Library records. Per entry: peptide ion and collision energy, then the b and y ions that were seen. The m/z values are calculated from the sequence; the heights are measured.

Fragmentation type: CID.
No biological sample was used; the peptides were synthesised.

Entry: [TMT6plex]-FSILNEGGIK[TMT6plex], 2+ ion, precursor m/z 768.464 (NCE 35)
1. 376.276 55 y1
2. 377.239 37 b1
3. 464.271 57 b2
4. 489.360 10 y2
5. 546.381 18 y3
6. 577.355 65 b3
7. 603.403 100 y4
8. 690.439 65 b4
9. 732.445 35 y5
10. 804.482 38 b5
11. 846.488 74 y6
12. 933.524 63 b6
13. 959.572 85 y7
14. 990.546 13 b7
15. 1047.567 27 b8
16. 1072.656 25 y8
17. 1159.688 59 y9
18. 1160.651 57 b9

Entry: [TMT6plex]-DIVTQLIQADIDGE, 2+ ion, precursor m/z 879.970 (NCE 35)
1. 320.109 3 y3
2. 345.197 4 b1
3. 433.193 4 y4
4. 458.281 8 b2
5. 548.220 17 y5
6. 557.350 34 b3
7. 619.257 17 y6
8. 658.397 7 b4
9. 747.316 55 y7
10. 786.456 25 b5
11. 860.400 17 y8
12. 899.540 33 b6
13. 973.484 15 y9
14. 1012.624 100 b7
15. 1101.542 4 y10
16. 1140.683 34 b8
17. 1202.590 26 y11
18. 1211.720 38 b9
19. 1301.658 3 y12
20. 1326.747 13 b10
21. 1439.831 2 b11

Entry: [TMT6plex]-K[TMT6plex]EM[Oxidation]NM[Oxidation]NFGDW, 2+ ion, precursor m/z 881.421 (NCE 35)
1. 562.796 3 b5++
2. 587.428 18 b1
3. 619.817 7 b6++
4. 638.257 1 y5
5. 693.352 11 b7++
6. 716.471 11 b2
7. 721.862 7 b8++
8. 779.376 100 b9++
9. 785.292 1 y6
10. 863.506 8 b3
11. 977.549 3 b4
12. 1046.371 1 y8
13. 1124.584 1 b5

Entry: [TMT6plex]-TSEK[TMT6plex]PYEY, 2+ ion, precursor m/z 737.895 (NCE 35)
1. 311.124 1 y2
2. 331.218 3 b1
3. 418.250 5 b2
4. 452.779 19 b4++
5. 474.187 2 y3
6. 501.305 3 b5++
7. 529.274 5 y6++
8. 547.292 23 b3
9. 571.240 5 y4
10. 572.790 1 y7++
11. 582.837 14 b6++
12. 647.358 100 b7++
13. 904.550 12 b4
14. 928.498 17 y5
15. 1057.540 2 y6
16. 1144.572 8 y7
17. 1164.667 1 b6

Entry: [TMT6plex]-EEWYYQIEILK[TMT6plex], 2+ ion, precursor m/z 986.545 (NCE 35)
1. 359.213 24 b1
2. 376.276 57 y1
3. 488.255 63 b2
4. 489.360 72 y2
5. 568.350 1 y7++
6. 602.444 54 y3
7. 674.335 67 b3
8. 731.486 77 y4
9. 837.398 100 b4
10. 844.570 58 y5
11. 1000.461 41 b5
12. 1128.520 83 b6
13. 1135.692 81 y7
14. 1241.604 54 b7
15. 1298.756 59 y8
16. 1370.647 84 b8
17. 1483.731 60 b9
18. 1484.835 85 y9
19. 1596.815 44 b10
20. 1613.878 29 y10

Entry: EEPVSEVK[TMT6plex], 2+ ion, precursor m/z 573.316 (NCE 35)
1. 259.092 1 b2
2. 356.145 1 b3
3. 376.276 42 y1
4. 395.747 1 y5++
5. 444.274 100 y6++
6. 455.214 4 b4
7. 475.344 29 y2
8. 508.795 3 y7++
9. 542.246 7 b5
10. 604.387 8 y3
11. 671.288 6 b6
12. 691.419 19 y4
13. 770.357 10 b7
14. 887.540 6 y6

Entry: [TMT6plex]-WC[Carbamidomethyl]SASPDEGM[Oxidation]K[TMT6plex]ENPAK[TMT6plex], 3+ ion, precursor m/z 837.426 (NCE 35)
1. 544.366 50 y3
2. 658.409 25 y4
3. 674.887 50 y8++
4. 739.408 100 y9++
5. 787.451 25 y5
6. 821.381 50 b5
7. 926.934 25 b12++
8. 983.956 50 b13++
9. 1033.461 100 b7
10. 1048.014 50 y15++
11. 1144.709 50 y6
12. 1162.504 25 b8

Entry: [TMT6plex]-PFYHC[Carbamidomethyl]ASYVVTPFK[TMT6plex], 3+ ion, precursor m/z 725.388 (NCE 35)
1. 310.702 4 y3++
2. 361.226 2 y4++
3. 376.276 9 y1
4. 387.710 2 b4++
5. 467.726 4 b5++
6. 474.291 1 b2
7. 503.244 8 b6++
8. 523.344 10 y2
9. 546.760 12 b7++
10. 620.397 100 y3
11. 628.292 36 b8++
12. 637.355 2 b3
13. 677.826 71 b9++
14. 700.876 2 y10++
15. 727.360 1 b10++
16. 769.405 69 y11++
17. 774.414 4 b4
18. 777.884 70 b11++
19. 820.513 29 y5
20. 826.411 2 b12++
21. 899.945 3 b13++
22. 919.581 8 y6
23. 1005.481 1 b6
24. 1082.645 2 y7
25. 1092.513 1 b7
26. 1169.677 1 y8
27. 1255.577 1 b8
28. 1354.645 1 b9

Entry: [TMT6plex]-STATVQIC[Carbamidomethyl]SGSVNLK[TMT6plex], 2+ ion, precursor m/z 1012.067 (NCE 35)
1. 317.202 5 b1
2. 376.276 29 y1
3. 418.250 13 b2
4. 489.287 39 b3
5. 547.297 3 y8++
6. 590.335 52 b4
7. 603.403 36 y3
8. 689.403 51 b5
9. 702.471 14 y4
10. 789.503 21 y5
11. 817.462 100 b6
12. 846.525 30 y6
13. 930.546 55 b7
14. 933.557 46 y7
15. 1090.576 21 b8
16. 1093.587 97 y8
17. 1177.608 12 b9
18. 1206.671 56 y9
19. 1234.630 8 b10
20. 1321.662 12 b11
21. 1334.730 68 y10
22. 1420.730 11 b12
23. 1433.798 26 y11
24. 1534.846 33 y12
25. 1605.883 10 y13
26. 1647.857 15 b14
27. 1706.931 7 y14

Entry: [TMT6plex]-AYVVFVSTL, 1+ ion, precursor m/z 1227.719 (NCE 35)
1. 464.271 12 b2
2. 563.339 26 b3
3. 662.407 47 b4
4. 809.476 73 b5
5. 908.544 100 b6
6. 995.576 41 b7
7. 1096.624 16 b8

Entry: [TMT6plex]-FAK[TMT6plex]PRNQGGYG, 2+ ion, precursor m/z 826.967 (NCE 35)
1. 376.178 1 y7++
2. 377.239 24 b1
3. 448.276 15 b2
4. 481.204 2 y5
5. 529.847 12 b5++
6. 586.869 22 b6++
7. 595.247 4 y6
8. 603.333 5 y9++
9. 638.852 16 y10++
10. 650.898 24 b7++
11. 679.409 10 b8++
12. 707.920 28 b9++
13. 751.348 21 y7
14. 789.451 58 b10++
15. 805.534 94 b3
16. 848.401 100 y8
17. 902.586 2 b4
18. 1058.688 6 b5
19. 1172.730 2 b6
20. 1205.659 30 y9
21. 1276.696 49 y10
22. 1414.832 2 b9

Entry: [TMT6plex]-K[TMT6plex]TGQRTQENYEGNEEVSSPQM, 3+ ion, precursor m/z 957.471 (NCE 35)
1. 375.170 22 y3
2. 462.202 4 y4
3. 515.332 1 b5++
4. 549.234 2 y5
5. 587.428 3 b1
6. 629.885 2 b7++
7. 648.302 1 y6
8. 694.407 4 b8++
9. 745.497 1 b3
10. 751.428 5 b9++
11. 777.345 1 y7
12. 832.960 12 b10++
13. 897.481 29 b11++
14. 925.992 51 b12++
15. 983.013 10 b13++
16. 1047.534 21 b14++
17. 1077.452 1 y10
18. 1112.056 54 b15++
19. 1161.590 83 b16++
20. 1205.106 37 b17++
21. 1206.494 9 y11
22. 1248.622 100 b18++
23. 1361.178 5 b20++
24. 1387.806 1 b8

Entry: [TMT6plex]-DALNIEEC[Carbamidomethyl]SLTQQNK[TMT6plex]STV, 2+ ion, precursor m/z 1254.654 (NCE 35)
1. 416.234 25 b2
2. 529.318 40 b3
3. 624.361 11 y9++
4. 643.361 86 b4
5. 663.424 24 y4
6. 667.878 1 y10++
7. 756.445 72 b5
8. 777.467 41 y5
9. 812.414 7 y12++
10. 885.488 92 b6
11. 905.525 40 y6
12. 990.499 7 y15++
13. 1014.531 75 b7
14. 1033.584 40 y7
15. 1082.559 2 y17++
16. 1102.075 100 b15++
17. 1134.632 82 y8
18. 1145.591 55 b16++
19. 1174.561 67 b8
20. 1196.115 60 b17++
21. 1261.593 16 b9
22. 1334.748 47 y10
23. 1374.677 37 b10
24. 1475.725 32 b11
25. 1494.778 70 y11
26. 1603.783 20 b12
27. 1623.821 67 y12
28. 1731.842 23 b13
29. 1752.864 65 y13
30. 1845.885 13 b14
31. 1865.948 19 y14
32. 1979.990 29 y15

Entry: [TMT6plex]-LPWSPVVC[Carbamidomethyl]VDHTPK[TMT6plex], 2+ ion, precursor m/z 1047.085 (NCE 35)
1. 343.254 21 b1
2. 376.276 15 y1
3. 440.307 1 b2
4. 473.328 80 y2
5. 543.284 1 y7++
6. 574.376 14 y3
7. 592.818 1 y8++
8. 626.386 10 b3
9. 690.879 11 y10++
10. 711.435 47 y4
11. 713.418 26 b4
12. 734.395 11 y11++
13. 760.400 2 b11++
14. 810.471 2 b5
15. 826.462 12 y5
16. 827.435 5 y12++
17. 859.450 2 b13++
18. 875.961 100 y13++
19. 909.540 12 b6
20. 925.530 7 y6
21. 1008.608 13 b7
22. 1085.561 15 y7
23. 1168.639 6 b8
24. 1184.630 10 y8
25. 1267.707 7 b9
26. 1283.698 2 y9
27. 1380.751 31 y10
28. 1382.734 69 b10
29. 1467.783 9 y11
30. 1519.793 14 b11
31. 1620.841 20 b12
32. 1653.862 2 y12
33. 1717.893 2 b13
34. 1750.915 40 y13